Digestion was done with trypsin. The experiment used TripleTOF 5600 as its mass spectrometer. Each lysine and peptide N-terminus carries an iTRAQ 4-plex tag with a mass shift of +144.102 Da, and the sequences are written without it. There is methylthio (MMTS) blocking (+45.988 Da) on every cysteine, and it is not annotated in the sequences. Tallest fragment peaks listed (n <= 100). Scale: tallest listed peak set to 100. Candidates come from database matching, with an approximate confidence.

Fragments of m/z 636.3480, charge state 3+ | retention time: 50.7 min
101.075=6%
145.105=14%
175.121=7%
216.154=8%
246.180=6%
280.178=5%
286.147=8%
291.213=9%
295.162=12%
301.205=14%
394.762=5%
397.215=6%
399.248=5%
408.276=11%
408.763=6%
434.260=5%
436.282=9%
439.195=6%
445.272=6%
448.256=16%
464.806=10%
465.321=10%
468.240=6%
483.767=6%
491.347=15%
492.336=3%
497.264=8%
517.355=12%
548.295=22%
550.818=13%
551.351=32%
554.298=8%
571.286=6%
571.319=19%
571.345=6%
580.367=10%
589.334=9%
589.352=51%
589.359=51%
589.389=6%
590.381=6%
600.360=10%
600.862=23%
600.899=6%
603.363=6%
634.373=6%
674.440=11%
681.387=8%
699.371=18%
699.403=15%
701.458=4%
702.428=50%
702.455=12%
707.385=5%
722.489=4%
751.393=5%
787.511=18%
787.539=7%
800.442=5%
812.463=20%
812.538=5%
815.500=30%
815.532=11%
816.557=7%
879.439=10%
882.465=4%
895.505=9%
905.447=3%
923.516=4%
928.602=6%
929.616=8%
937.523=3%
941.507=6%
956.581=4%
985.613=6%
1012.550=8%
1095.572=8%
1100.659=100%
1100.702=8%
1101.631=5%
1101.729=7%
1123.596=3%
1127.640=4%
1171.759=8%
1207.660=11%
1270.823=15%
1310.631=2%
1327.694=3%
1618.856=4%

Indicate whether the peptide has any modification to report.
No modification to report.

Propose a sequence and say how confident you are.
YKWEAEIQGPLER
Estimated probability: 99%

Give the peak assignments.
y1 at 175.121; a1 at 280.178; y2-H2O at 286.147; b4²⁺ at 448.256; b5²⁺ at 483.767; y4-NH3 at 497.264; b6²⁺ at 548.295; y5-NH3 at 554.298; y10²⁺ at 571.286; y5 at 571.319; b2 at 580.367; y6 at 699.371; y12²⁺ at 800.442; y7 at 812.463; b4 at 895.505; y8 at 941.507; y9 at 1012.550; b6 at 1095.572; y10-H2O at 1123.596; y11-NH3 at 1310.631

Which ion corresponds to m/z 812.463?
What appears at m/z 812.463 is y7, namely the last 7 residues (IQGPLER), charge 1+.

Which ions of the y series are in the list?
y1, y5, y6, y7, y8, y9, y10 and y12.

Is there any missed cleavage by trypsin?
n = 1; after K2.

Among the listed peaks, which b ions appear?
b2, b4, b5 and b6.